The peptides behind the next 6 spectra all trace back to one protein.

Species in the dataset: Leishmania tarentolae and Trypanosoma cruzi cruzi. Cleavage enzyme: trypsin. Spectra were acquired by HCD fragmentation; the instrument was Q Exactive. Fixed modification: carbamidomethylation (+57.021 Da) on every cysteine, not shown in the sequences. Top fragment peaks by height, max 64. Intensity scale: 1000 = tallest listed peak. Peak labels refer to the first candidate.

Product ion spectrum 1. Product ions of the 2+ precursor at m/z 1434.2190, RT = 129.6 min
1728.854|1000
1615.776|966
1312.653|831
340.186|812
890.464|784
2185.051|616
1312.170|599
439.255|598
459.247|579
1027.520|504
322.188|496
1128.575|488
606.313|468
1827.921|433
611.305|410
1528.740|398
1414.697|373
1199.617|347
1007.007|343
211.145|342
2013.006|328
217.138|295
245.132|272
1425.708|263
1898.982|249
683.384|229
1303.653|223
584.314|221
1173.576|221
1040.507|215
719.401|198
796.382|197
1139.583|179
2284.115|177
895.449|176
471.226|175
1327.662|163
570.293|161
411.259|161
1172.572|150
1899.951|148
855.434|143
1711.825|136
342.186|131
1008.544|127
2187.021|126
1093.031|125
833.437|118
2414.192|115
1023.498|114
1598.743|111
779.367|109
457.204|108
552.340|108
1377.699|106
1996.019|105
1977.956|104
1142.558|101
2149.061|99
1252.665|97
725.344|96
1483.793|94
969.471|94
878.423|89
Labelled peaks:
211.145	internal PL
217.138	a2+
245.132	b2+
322.188	y2+
340.186	internal PLE
342.186	b3+
439.255	internal PLEV
459.247	y3+
471.226	internal MPLE
584.314	b5+
606.313	y4+
611.305	internal PLEVGD
683.384	b6+
719.401	y5+
833.437	y6+
855.434	b8+
890.464	y7+
969.471	b9+
1007.007	y18++
1023.498	b10-NH3+
1027.520	y8+
1040.507	b10+
1093.031	y20++
1128.575	y9+
1139.583	b11+
1142.558	y21++
1199.617	y10+
1252.665	b12+
1303.653	y24-NH3++
1312.170	y24++
1327.662	y11+
1377.699	y25++
1414.697	y12+
1425.708	prec-NH3++
1528.740	y13+
1598.743	y14-NH3+
1615.776	y14+
1711.825	y15-NH3+
1728.854	y15+
1827.921	y16+
1898.982	y17+
1977.956	b19+
2013.006	y18+
2149.061	b21+
2185.051	y20+
2284.115	y21+
Interpretation: IMPLEVGDNAVLSNSQATHGNLFHFR
Posterior probability: 99%
Other candidates: none found

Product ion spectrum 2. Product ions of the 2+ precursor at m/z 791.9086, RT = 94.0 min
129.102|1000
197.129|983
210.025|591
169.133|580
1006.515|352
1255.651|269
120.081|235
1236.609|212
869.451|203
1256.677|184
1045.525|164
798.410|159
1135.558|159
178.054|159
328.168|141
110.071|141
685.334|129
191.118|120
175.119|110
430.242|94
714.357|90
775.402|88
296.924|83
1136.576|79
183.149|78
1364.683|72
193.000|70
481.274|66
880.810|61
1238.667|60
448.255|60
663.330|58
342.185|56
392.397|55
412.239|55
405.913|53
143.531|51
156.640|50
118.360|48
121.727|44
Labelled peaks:
110.071	imm H
120.081	imm F
175.119	y1+
191.118	a2+
430.242	b4-H2O+
448.255	b4+
685.334	y5+
714.357	b6+
798.410	y6+
869.451	y7+
1006.515	y8+
1135.558	y9+
1236.609	y10+
1364.683	y11+
Interpretation: AFKTEHALFEFSR
Posterior probability: 99%
Other candidates: none found

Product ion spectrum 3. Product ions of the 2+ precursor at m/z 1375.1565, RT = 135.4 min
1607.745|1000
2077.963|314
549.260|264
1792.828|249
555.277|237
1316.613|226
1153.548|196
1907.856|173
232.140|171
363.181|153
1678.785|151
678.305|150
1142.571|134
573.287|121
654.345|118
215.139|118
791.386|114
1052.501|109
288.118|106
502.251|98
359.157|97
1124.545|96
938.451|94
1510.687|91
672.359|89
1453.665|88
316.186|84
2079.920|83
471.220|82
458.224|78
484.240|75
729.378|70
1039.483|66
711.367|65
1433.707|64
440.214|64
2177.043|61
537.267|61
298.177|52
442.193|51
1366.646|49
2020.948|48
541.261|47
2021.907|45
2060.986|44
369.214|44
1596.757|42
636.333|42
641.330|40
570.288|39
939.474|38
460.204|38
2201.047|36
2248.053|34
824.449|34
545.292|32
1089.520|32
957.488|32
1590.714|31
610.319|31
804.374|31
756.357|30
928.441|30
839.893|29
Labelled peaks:
215.139	b2+
232.140	y2+
288.118	internal TAD
298.177	b3-H2O+
316.186	b3+
359.157	internal TADA
363.181	y3+
369.214	b4-H2O+
484.240	b5-H2O+
502.251	b5+
545.292	a6+
549.260	y4+
555.277	b6-H2O+
573.287	b6+
654.345	b7-H2O+
672.359	b7+
678.305	y5+
711.367	b8-H2O+
729.378	b8+
791.386	y6+
804.374	y13++
824.449	b9-H2O+
839.893	y14++
938.451	y7+
939.474	b10-H2O+
957.488	b10+
1039.483	y18++
1052.501	y8+
1124.545	y20++
1142.571	b12+
1153.548	y9+
1316.613	y10+
1366.646	prec-NH3++
1433.707	b15+
1453.665	y11+
1510.687	y12+
1590.714	y13-NH3+
1596.757	b16+
1607.745	y13+
1678.785	y14+
1792.828	y15+
1907.856	y16+
2020.948	y17+
2077.963	y18+
2177.043	y19+
2201.047	b21+
2248.053	y20+
Interpretation: TITADAVGLDNAPGHYTNFLEWMGR
Posterior probability: 99%
Other candidates: none found

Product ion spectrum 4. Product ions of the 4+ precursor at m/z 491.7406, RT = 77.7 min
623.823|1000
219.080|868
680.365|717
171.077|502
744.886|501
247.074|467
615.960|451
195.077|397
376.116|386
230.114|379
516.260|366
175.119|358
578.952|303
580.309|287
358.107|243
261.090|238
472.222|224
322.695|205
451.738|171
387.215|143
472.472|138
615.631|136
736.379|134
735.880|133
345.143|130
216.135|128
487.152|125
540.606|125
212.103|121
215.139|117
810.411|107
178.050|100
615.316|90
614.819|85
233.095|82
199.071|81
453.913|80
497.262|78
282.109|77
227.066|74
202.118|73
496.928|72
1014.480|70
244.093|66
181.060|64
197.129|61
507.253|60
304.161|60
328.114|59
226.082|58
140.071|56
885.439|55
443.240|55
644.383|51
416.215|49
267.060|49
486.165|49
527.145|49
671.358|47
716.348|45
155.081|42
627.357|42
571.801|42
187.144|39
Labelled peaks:
175.119	y1+
202.118	a2+
212.103	b2-H2O+
216.135	internal SK
219.080	internal DM-CO
230.114	b2+
233.095	internal ME-CO
244.093	internal QD
247.074	internal DM
261.090	internal ME
304.161	y2+
322.695	y5++
328.114	b3-NH3+
345.143	b3+
358.107	internal DME-H2O
376.116	internal DME
387.215	y6++
416.215	y10+++
443.240	y3-NH3+
451.738	y7++
453.913	y11+++
496.928	y12+++
497.262	y12+++ isotope
507.253	y8-H2O++
516.260	y8++
540.606	y13+++
571.801	y9-NH3++
578.952	y14+++
580.309	y9++
614.819	y10-H2O++
615.316	y10-NH3++
623.823	y10++
627.357	y5-NH3+
644.383	y5+
671.358	y11-H2O++
680.365	y11++
735.880	y12-H2O++
736.379	y12-NH3++
744.886	y12++
810.411	y13++
885.439	y7-NH3+
1014.480	y8-NH3+
Interpretation: TQDMELSKEEEALRER
Posterior probability: 99%
Other candidates: none found

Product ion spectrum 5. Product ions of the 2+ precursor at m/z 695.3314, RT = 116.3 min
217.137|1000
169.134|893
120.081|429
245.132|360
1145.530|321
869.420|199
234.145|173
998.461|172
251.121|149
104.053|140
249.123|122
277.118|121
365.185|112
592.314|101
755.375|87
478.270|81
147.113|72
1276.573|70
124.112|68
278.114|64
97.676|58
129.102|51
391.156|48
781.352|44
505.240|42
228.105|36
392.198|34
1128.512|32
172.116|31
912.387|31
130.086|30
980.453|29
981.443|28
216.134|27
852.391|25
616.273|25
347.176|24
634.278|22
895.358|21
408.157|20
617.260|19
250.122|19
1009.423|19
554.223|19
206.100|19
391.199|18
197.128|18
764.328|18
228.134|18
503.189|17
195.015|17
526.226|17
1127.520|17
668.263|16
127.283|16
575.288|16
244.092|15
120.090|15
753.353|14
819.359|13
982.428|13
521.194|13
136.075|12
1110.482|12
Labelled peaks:
104.053	imm M
120.081	imm F
129.102	y1-H2O+
130.086	y1-NH3+
136.075	imm Y
147.113	y1+
216.134	y2-H2O+
217.137	a2+
228.134	internal NL
234.145	y2+
244.092	internal EN
245.132	b2+
249.123	internal FE-CO
277.118	internal FE
278.114	internal NY
347.176	y3-H2O+
365.185	y3+
391.199	internal YNL
392.198	b3+
408.157	internal MFE
478.270	y4+
505.240	internal NYNL
554.223	internal FENY
575.288	y5-NH3+
592.314	y5+
755.375	y6+
852.391	y7-NH3+
869.420	y7+
895.358	b7-NH3+
912.387	b7+
980.453	y8-H2O+
981.443	y8-NH3+
998.461	y8+
1127.520	y9-H2O+
1128.512	y9-NH3+
1145.530	y9+
1276.573	y10+
Interpretation: IMFENYNLMSK
Posterior probability: 99%
Other candidates: none found

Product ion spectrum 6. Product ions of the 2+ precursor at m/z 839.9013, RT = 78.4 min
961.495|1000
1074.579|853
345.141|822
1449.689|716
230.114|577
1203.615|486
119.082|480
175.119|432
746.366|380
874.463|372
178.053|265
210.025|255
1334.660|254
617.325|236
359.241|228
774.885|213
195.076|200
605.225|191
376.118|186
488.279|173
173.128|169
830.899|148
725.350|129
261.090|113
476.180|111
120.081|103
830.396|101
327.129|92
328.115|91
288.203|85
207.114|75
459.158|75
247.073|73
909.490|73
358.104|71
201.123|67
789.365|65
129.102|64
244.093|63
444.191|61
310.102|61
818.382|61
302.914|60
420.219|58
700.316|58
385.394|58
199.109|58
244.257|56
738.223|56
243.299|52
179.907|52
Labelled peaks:
173.128	internal LS-CO
175.119	y1+
201.123	internal LS
230.114	b2+
244.093	internal QD
247.073	internal DM
261.090	internal ME
288.203	y2+
327.129	b3-H2O+
328.115	b3-NH3+
345.141	b3+
358.104	internal DME-H2O
359.241	y3+
376.118	internal DME
459.158	b4-NH3+
476.180	b4+
488.279	y4+
605.225	b5+
617.325	y5+
725.350	y12++
746.366	y6+
830.899	prec-H2O++
874.463	y7+
961.495	y8+
1074.579	y9+
1203.615	y10+
1334.660	y11+
1449.689	y12+
Interpretation: TQDMELSKEEEALR
Posterior probability: 99%
Other candidates: none found

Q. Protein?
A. Ribosomal protein S9 (LtaPh_2314400, A0A640KID9, Leishmania tarentolae).

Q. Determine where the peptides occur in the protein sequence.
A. TQDMELSKEEEALR (46-59), TQDMELSKEEEALRER (46-61), IMPLEVGDNAVLSNSQATHGNLFHFR (62-87), TITADAVGLDNAPGHYTNFLEWMGR (192-216), AFKTEHALFEFSR (222-234), IMFENYNLMSK (244-254).

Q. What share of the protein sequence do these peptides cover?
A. The covered part amounts to 91 of 441 residues (21%).